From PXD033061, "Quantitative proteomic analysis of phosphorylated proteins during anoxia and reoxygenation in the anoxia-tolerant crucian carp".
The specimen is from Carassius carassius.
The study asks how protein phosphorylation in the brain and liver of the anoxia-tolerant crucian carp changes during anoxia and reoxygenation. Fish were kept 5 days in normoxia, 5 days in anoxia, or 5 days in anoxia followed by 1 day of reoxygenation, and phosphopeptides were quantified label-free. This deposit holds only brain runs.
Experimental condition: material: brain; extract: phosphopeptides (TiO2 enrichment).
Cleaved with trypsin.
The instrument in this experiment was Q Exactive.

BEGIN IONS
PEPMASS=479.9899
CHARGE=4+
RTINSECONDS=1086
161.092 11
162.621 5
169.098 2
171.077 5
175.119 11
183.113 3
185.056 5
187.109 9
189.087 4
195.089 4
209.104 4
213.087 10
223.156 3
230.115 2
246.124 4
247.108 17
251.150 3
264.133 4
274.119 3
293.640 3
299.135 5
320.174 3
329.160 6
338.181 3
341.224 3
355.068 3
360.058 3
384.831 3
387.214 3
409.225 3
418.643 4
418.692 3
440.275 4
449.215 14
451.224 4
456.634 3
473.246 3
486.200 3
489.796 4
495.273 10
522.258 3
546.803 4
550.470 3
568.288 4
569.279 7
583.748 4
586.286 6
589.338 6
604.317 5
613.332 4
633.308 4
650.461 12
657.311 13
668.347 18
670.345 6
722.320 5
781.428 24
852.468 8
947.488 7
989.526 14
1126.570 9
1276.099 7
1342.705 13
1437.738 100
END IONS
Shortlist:
* STQYPDVHHAIVNNHGK, 0.99
Mods: none | Calculated mass: 1915.9289 Da | Error: +0.8 ppm | Precursor neutral mass: 1915.930 Da | Specificity: one end was not made by the enzyme | Residues the ladder does not order: S1-T2, Q3-Y4, P5-D6, V7-H8, N13-K17
Peak assignments:
a2+	161.09
b2-H2O+	171.08
y2-NH3+	187.11
b2+	189.09
HG internal	195.09
HA internal	209.10
PD internal	213.09
TQ internal	230.12
b3-H2O+	299.14
y11+++	409.23
PDVH internal	449.22
y9++	495.27
y5+	569.28
y11++	613.33
PDVHHA internal	657.31
y6+	668.35
y7+	781.43
y8+	852.47
y9+	989.53
y13+	1437.74